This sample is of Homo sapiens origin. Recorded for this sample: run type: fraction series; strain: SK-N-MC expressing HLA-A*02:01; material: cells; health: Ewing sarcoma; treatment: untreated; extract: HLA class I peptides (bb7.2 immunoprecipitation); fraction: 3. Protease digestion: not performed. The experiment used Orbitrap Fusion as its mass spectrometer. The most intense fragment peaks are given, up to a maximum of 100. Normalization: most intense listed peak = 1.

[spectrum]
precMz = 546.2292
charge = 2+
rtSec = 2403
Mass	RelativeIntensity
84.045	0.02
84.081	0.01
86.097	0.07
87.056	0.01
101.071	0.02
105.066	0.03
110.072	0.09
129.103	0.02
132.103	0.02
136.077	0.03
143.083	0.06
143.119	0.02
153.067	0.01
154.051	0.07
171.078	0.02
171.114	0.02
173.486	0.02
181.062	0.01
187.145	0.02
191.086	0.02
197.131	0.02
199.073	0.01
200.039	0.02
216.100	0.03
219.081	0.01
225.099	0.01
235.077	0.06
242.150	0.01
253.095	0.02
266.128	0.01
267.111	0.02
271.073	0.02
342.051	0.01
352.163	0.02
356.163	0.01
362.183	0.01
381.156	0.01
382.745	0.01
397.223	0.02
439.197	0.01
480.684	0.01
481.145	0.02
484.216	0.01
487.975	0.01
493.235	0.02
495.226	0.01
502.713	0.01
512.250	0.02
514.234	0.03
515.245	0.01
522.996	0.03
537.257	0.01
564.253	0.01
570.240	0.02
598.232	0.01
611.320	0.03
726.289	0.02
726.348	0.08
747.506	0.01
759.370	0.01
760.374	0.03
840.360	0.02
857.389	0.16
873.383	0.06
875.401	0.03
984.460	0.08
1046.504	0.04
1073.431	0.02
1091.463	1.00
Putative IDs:
1. SM(ox)MDVDHQI 0.90
2. SMM(ox)DVDHQI 0.05
Modified residues: oxidation on M2
Theoretical neutral mass: 1090.4423 Da
Error: +1.4 ppm
Bonds covered: 7 of 8
From protein: T-complex protein 1 subunit epsilon (CCT5, P48643)
Residues: 79-87
Species: Homo sapiens
Precursor neutral mass: 1090.444 Da
Order not shown by the fragments: H7-Q8
Fragment assignments (first sequence): 84.045 (imm Q-NH3); 86.097 (imm L/I); 101.071 (imm Q); 110.072 (imm H); 132.103 (y1); 171.078 (b2-CH4SO); 235.077 (b2); 242.150 (y2-H2O); 352.163 (int. VDH); 381.156 (int. DHQ); 397.223 (y3); 480.684 (b8(2+)); 481.145 (b4); 495.226 (y4-NH3); 502.713 (y8(2+)); 512.250 (y4); 514.234 (precursor-CH4SO(2+)); 611.320 (y5); 726.348 (y6); 840.360 (y7-NH3); 857.389 (y7); 1091.463 (precursor)